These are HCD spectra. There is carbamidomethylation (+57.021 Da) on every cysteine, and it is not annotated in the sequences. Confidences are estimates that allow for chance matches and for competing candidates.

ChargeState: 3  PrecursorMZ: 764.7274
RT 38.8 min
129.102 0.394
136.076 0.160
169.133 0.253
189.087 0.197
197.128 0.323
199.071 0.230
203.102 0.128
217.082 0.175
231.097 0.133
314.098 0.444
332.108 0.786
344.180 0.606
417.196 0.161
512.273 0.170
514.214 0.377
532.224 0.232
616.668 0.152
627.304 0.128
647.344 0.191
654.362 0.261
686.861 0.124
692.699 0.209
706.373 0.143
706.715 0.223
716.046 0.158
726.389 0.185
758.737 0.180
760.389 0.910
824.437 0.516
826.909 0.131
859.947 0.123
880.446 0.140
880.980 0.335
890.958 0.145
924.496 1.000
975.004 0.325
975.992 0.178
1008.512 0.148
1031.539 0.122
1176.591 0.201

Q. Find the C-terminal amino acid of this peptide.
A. Glutamate [E].

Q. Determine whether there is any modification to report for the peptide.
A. The answer is no.

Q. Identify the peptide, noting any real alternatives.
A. DTDISIKPEGVREPDKPAPVE, 99%

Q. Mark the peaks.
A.
mz,ion
169.133,int PV-CO
189.087,a2
197.128,int PV
199.071,b2-H2O
217.082,b2
314.098,b3-H2O
332.108,b3
344.180,y3
417.196,int TDIS
512.273,y5
514.214,b5-H2O
532.224,b5
627.304,b6-H2O
647.344,y12++
654.362,y18+++
692.699,y19+++
726.389,y20+++
760.389,y14++
824.437,y15++
826.909,b15++
880.980,y16++
890.958,b16++
924.496,y17++
975.004,b18++